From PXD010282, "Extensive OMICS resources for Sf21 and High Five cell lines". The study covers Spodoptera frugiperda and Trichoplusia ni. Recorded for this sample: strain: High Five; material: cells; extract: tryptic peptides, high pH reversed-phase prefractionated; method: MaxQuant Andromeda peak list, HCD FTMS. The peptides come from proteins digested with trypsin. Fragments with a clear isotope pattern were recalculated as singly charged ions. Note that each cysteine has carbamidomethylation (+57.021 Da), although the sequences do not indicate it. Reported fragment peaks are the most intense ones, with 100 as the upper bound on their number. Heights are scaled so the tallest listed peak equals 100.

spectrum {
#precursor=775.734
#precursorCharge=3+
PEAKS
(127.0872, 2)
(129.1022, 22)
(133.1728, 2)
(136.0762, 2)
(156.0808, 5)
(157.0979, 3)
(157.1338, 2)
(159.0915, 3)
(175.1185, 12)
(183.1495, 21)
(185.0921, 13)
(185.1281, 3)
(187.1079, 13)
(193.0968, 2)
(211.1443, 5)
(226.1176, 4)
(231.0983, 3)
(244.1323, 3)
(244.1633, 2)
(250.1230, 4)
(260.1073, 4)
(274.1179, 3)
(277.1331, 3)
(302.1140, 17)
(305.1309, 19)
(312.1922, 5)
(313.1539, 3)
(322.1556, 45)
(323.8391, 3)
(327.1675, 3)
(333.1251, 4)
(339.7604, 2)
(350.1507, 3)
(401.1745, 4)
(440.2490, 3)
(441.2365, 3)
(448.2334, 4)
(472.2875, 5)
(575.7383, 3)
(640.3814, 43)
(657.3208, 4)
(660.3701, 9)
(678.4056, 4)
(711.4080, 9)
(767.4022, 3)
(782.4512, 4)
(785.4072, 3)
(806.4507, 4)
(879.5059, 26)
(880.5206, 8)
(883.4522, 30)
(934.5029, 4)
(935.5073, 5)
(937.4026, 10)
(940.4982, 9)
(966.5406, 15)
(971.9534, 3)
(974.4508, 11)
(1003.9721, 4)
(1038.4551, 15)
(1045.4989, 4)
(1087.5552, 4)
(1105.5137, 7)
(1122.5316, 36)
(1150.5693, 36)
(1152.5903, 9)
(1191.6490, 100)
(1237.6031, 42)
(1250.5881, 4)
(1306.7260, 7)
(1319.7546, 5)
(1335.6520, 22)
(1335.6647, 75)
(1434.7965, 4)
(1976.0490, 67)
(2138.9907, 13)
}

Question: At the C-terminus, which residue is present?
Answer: R (arginine).

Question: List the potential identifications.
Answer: WYPLTETDKPQSPAAPAPSLR - 0.99

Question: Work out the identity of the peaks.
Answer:
y_1: 175.1185
y_4: 472.2875
y_6: 640.3814
y_7: 711.4080
y_8: 782.4512
y_9: 879.5059
y_9^2: 440.2490
y_10: 966.5406
y_12: 1191.6490
y_13: 1319.7546
y_13^2: 660.3701
y_14: 1434.7965
y_17^2: 883.4522
y_19: 1976.0490
b_2: 350.1507
a_2: 322.1556
int SP-28: 157.0979
int PL-28: 183.1495
int SP: 185.0921
int PL: 211.1443
int PQ: 226.1176
int TE: 231.0983
int PLT: 312.1922
int SPAA: 327.1675
int PLTE: 441.2365
imm Y: 136.0762
imm W: 159.0915